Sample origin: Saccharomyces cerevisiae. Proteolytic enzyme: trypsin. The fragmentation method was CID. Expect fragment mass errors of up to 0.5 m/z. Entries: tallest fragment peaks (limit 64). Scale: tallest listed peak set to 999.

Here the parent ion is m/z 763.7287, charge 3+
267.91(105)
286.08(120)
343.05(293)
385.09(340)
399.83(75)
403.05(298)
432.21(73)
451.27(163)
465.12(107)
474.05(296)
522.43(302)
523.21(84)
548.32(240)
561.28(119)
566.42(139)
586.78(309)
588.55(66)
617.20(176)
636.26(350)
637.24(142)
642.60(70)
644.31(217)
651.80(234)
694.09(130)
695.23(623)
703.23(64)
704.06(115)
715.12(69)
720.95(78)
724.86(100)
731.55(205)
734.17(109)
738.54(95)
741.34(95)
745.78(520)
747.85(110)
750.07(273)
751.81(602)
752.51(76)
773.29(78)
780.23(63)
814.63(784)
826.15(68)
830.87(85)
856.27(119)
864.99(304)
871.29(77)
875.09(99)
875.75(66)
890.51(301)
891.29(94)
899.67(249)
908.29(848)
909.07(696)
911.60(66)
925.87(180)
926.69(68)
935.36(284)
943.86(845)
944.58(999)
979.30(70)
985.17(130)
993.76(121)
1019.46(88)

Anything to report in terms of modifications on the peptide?
Yes (acetylation on the N-terminus and an iTRAQ 8-plex tag on K18).

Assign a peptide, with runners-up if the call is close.
(+42.01)-SSSVASTENIVENMLHPK(+304.21) [high, 99%]

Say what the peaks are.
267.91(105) [n/a]
286.08(120) [b3-H2O]
343.05(293) [n/a]
385.09(340) [b4-H2O]
399.83(75) [y4++]
403.05(298) [b4]
432.21(73) [n/a]
451.27(163) [y1]
465.12(107) [n/a]
474.05(296) [b5]
522.43(302) [y6++]
523.21(84) [n/a]
548.32(240) [y2]
561.28(119) [b6]
566.42(139) [n/a]
586.78(309) [y7++]
588.55(66) [n/a]
617.20(176) [n/a]
636.26(350) [y8++]
637.24(142) [n/a]
642.60(70) [n/a]
644.31(217) [n/a]
651.80(234) [n/a]
694.09(130) [n/a]
695.23(623) [n/a]
703.23(64) [n/a]
704.06(115) [n/a]
715.12(69) [n/a]
720.95(78) [y17+++]
724.86(100) [n/a]
731.55(205) [n/a]
734.17(109) [n/a]
738.54(95) [n/a]
741.34(95) [n/a]
745.78(520) [n/a]
747.85(110) [n/a]
750.07(273) [y10++]
751.81(602) [n/a]
752.51(76) [n/a]
773.29(78) [b8-H2O]
780.23(63) [n/a]
814.63(784) [y11++]
826.15(68) [n/a]
830.87(85) [n/a]
856.27(119) [n/a]
864.99(304) [y12++]
871.29(77) [b16++]
875.09(99) [n/a]
875.75(66) [n/a]
890.51(301) [n/a]
891.29(94) [n/a]
899.67(249) [n/a]
908.29(848) [y13++]
909.07(696) [n/a]
911.60(66) [n/a]
925.87(180) [n/a]
926.69(68) [n/a]
935.36(284) [n/a]
943.86(845) [y14++]
944.58(999) [n/a]
979.30(70) [n/a]
985.17(130) [n/a]
993.76(121) [y15++]
1019.46(88) [n/a]